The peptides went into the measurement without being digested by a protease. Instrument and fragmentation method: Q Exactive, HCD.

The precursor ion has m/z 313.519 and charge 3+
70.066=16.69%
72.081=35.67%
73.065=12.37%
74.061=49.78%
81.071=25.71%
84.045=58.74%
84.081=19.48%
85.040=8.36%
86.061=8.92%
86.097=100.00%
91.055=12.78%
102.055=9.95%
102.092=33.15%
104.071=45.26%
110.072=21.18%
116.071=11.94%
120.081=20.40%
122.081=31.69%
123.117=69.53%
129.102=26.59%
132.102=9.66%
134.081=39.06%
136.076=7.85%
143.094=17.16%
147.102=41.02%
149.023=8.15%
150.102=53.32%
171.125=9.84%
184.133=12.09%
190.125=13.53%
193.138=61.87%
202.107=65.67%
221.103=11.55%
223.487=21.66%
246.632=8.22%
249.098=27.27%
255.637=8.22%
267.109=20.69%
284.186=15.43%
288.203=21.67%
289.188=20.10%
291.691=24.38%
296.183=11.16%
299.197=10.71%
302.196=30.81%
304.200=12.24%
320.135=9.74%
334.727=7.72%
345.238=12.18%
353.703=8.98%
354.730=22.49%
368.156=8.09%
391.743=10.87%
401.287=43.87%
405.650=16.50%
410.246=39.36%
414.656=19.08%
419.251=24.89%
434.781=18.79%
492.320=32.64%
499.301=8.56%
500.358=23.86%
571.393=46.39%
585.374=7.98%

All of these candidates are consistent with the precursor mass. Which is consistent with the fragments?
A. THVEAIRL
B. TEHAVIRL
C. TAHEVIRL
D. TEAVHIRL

B, peptide TEHAVIRL. The counts of b and y ions that match are 4 for A, 8 for B, 5 for C and 5 for D.

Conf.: very high, 99%
Fragment assignments: imm(V) = 72.081; a1 = 74.061; imm(E-H2O) = 84.045; imm(L/I) = 86.097; imm(E) = 102.055; imm(H) = 110.072; y1 = 132.102; y2 = 288.203; y6^2 = 354.730; b3 = 368.156; y3 = 401.287; y7-H2O^2 = 410.246; y7^2 = 419.251; y4 = 500.358; y5 = 571.393